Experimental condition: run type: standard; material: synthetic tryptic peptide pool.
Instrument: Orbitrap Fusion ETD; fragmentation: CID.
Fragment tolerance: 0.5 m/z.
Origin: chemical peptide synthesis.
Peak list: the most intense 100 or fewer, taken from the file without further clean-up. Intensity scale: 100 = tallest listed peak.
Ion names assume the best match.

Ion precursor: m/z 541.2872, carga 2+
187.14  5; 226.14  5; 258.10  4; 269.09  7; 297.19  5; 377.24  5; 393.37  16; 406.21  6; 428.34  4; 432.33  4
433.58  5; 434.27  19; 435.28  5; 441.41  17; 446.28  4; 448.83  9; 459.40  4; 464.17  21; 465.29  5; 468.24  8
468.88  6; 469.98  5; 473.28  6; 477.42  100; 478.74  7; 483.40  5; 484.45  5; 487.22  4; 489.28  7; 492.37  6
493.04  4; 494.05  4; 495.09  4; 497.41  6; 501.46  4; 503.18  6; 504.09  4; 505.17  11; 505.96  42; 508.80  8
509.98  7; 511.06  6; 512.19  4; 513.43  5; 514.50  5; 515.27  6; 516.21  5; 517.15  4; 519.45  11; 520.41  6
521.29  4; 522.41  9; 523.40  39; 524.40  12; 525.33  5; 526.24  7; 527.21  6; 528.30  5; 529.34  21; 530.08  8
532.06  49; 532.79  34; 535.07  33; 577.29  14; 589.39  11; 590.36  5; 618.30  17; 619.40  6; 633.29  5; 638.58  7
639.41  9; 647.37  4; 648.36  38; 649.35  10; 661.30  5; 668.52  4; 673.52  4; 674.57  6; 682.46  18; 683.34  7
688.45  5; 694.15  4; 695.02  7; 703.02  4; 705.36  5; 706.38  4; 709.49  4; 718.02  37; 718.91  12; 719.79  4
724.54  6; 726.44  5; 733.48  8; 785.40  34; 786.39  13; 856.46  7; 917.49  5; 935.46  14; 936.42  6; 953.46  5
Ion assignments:
- y3 +TEK, 377.24
- y4 +S, 464.17
- y5 +I, 577.29
- y6 +A, 648.36
- y7 +H, 785.40
- y7++, 393.37
- b3 +PAQ, 297.19
- b4 +H, 434.27
- b5 +A, 505.17
- b6 +I, 618.30
- b7 +S, 705.36
- b9 +TE, 935.46
- b9++, 468.24
- y2-H2O, 258.10
- b5-H2O, 487.22
- b9-H2O, 917.49
- a3, 269.09
- a4, 406.21
- prec-H2O++, 532.06
- b4 isotope, 435.28
- y4 isotope, 465.29
- b6 isotope, 619.40
- y6 isotope, 649.35
- y7 isotope, 786.39
- b9 isotope, 936.42
Leading candidate: PAQHAISTEK - 0.98
Molecular formula: C46H76N14O16 | Precursor error: +3.2 ppm | Order not fixed by the main ion series: P1-Q3, T8-E9